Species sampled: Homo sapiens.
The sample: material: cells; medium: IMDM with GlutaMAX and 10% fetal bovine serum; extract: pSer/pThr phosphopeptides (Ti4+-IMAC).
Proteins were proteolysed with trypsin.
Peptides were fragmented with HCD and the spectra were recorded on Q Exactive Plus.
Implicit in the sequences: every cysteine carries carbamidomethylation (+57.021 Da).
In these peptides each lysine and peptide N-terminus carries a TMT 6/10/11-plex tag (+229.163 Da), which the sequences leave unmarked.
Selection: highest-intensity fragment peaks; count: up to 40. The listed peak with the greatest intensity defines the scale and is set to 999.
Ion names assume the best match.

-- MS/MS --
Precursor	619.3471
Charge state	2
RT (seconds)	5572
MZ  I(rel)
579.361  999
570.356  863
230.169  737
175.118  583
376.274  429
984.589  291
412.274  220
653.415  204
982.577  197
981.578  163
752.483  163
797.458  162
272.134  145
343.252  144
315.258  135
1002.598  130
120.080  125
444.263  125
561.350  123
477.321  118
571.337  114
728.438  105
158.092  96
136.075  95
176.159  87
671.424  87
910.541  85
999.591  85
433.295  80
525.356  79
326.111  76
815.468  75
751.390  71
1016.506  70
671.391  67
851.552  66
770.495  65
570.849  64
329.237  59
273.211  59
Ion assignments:
- y1-NH3, 158.092
- y1, 175.118
- intact tag, 230.169
- y2-NH3, 272.134
- a1, 315.258
- b1, 343.252
- b2-H3PO4, 412.274
- b3-H3PO4, 525.356
- parent-H3PO4++, 570.356
- b4-H3PO4, 653.415
- y6, 728.438
- b4, 751.390
- b5-H3PO4, 752.483
- y7-H3PO4, 797.458
- b6-H3PO4, 851.552
Suggested sequence: LS(ph)LQVVNR 0.99
Elemental formula: C48[13C]4H94N14[15N]O17P
Calculated mass: 1236.6794 Da
Precursor mass error: +0.2 ppm
Bond coverage: 4 of 7
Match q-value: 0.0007
Protein: Abnormal spindle-like microcephaly-associated protein (ASPM, Q8IZT6)
Protein positions: 3234-3241
Protein's organism: Homo sapiens
Precursor neutral mass: 1236.680 Da
Residues whose order the peaks leave open: L3-Q4, V5-N7